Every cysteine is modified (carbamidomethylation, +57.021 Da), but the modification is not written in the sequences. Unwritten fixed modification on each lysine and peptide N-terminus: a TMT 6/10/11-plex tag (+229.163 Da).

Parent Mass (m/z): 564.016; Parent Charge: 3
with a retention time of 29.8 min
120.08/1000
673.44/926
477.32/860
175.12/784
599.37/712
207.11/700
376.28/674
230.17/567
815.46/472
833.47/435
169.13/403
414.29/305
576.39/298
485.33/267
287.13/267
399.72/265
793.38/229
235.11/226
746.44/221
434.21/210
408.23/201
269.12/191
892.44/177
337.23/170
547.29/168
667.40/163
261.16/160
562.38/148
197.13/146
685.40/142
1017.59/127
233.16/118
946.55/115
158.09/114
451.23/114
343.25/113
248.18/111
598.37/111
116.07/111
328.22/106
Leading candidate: LAANFSLAPVTK
ID confidence: 0.99
Calculated mass: 1689.0231 Da
Explained intensity: 70%
Bonds covered: 11 of 11
Species: Gallus gallus
Observed mass: 1689.026 Da
Annotated peaks: 120.08 immonium F, 169.13 int. PV-CO, 197.13 int. PV, 207.11 int. FS-CO, 230.17 cleaved tag, 235.11 int. FS, 328.22 y4-H2O²⁺, 337.23 y4²⁺, 343.25 b1, 376.28 y1, 414.29 b2, 477.32 y2, 485.33 b3, 576.39 y3, 599.37 b4, 673.44 y4, 746.44 b5, 815.46 b6-H2O, 833.47 b6, 946.55 b7, 1017.59 b8

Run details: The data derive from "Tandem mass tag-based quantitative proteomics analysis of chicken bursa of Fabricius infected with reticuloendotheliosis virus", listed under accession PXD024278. Sampled organism(s): Gallus gallus. The sample: strain: specific-pathogen-free chicken; material: bursa of Fabricius; fraction: 8. The peptides result from digestion with trypsin. These are HCD spectra acquired on Q Exactive Plus.